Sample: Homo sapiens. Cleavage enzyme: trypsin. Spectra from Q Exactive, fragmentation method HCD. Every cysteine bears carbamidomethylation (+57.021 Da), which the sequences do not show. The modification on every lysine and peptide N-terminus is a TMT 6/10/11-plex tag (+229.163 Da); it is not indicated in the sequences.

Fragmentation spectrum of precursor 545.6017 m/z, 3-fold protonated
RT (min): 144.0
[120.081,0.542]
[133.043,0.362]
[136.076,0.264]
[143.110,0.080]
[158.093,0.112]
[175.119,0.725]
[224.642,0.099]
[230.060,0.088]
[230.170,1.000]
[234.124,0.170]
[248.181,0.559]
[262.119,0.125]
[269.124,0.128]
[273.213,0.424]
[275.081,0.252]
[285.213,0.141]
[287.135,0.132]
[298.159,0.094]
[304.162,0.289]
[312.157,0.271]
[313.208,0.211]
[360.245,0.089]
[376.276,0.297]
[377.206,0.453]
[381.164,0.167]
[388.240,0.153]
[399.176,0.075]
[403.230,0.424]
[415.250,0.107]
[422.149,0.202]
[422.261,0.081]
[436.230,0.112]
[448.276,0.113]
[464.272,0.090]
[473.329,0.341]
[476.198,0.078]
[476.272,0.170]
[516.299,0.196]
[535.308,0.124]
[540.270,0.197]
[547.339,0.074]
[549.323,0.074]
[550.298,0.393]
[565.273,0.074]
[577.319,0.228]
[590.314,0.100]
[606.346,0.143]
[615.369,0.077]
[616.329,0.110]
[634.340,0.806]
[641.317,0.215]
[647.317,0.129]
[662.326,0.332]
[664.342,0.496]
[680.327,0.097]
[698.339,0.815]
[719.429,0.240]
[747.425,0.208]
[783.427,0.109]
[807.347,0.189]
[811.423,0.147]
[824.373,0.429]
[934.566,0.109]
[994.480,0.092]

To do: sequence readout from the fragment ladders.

The precursor ion at m/z 545.6017 carries charge 3+, so its neutral mass is 1633.783 Da.

y ladder, read from the C-terminal end, beginning with water plus a proton (19.018):
y1 175.119: +156.101 = R
y2 304.162: +129.043 = E
y3 403.230: +99.068 = V
y4 550.298: +147.068 = F
y5 664.342: +114.044 = N
y6 824.373: +160.031 = C(+57.02)
y8 994.480: +170.107 = a gap (could be A + V, or G + L/I, in either order)
Beyond the last y ion, up to the whole peptide (MH+): 640.31 = an open gap

b series | from N-terminus | start H+ (1.007):
b1 377.206: +376.199 = M(+15.99) with the terminal +229.16
b2 540.270: +163.064 = Y
b3 641.317: +101.047 = T
b4 698.339: +57.022 = G
b5 811.423: +113.084 = L/I

Answer: the peptide is M(+15.99)YTGLCNFVER, with calculated mass 1633.780 Da. These steps cannot tell L from I.

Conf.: secure
Peak identities:
imm(F)	120.081
imm(C(cam))	133.043
imm(Y)	136.076
y1-17	158.093
y1	175.119
tag ion	230.170
int NF-28	234.124
int NF	262.119
int CN	275.081
y2-17	287.135
y2	304.162
b1	377.206
y3	403.230
int CNF	422.149
b2-64	476.272
b2	540.270
y4	550.298
b3-64	577.319
b4-64	634.340
b3	641.317
y5-17	647.317
y5	664.342
b4-18	680.327
b4	698.339
b5-64	747.425
a5	783.427
y6-17	807.347
b5	811.423
y6	824.373
y8	994.480